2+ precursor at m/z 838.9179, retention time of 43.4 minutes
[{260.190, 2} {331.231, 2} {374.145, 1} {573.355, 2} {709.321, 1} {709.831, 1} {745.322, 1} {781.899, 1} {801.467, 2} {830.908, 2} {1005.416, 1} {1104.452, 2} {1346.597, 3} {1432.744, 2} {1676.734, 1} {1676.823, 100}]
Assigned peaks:
m/z 331.23: y3 +AIK
m/z 573.36: y5 +LE
m/z 801.47: y7 +EV
m/z 781.90: y13²⁺
m/z 374.15: b3 +(cam)-GMQ
m/z 745.32: b6 +DKQ
m/z 1005.42: b8 +ME
m/z 1346.60: b11 +VLE
m/z 709.32: b12²⁺ +A
m/z 1676.82: precursor
Top hit: (cam)-GMQDKQMEVLEAIK, weak

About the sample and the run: Proteins were cut into peptides with trypsin.